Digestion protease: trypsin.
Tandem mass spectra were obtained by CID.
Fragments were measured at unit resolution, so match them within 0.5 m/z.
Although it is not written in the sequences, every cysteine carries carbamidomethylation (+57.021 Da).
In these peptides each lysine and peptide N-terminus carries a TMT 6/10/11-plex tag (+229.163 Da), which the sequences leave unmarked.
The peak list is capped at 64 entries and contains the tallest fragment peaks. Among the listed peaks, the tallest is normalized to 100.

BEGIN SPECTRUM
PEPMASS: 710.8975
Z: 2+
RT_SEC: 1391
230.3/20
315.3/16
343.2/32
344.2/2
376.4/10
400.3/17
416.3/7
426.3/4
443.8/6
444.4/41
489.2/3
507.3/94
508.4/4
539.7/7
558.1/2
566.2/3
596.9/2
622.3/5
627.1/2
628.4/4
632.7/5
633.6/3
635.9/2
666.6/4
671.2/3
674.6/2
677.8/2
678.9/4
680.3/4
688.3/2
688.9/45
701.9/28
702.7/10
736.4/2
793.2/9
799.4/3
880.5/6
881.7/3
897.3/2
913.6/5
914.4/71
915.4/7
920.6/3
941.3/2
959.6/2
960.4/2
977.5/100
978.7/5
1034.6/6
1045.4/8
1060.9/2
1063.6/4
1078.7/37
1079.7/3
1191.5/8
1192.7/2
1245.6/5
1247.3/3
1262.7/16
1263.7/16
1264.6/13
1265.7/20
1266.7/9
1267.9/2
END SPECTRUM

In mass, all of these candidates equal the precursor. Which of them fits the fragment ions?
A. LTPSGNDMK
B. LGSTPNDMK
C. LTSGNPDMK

The answer is LTPSGNDMK, option A.

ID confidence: 0.99
Interpreted peaks: 315.3 (a1), 343.2 (b1), 376.4 (y1), 416.3 (a2), 426.3 (b2-H2O), 444.4 (b2), 507.3 (y2), 508.4 (y2 iso1), 622.3 (y3), 628.4 (b4), 701.9 (precursor-H2O 2+), 736.4 (y4), 793.2 (y5), 799.4 (b6), 880.5 (y6), 914.4 (b7), 915.4 (b7 iso1), 959.6 (y7-H2O), 977.5 (y7), 978.7 (y7 iso1), 1045.4 (b8), 1078.7 (y8), 1079.7 (y8 iso1)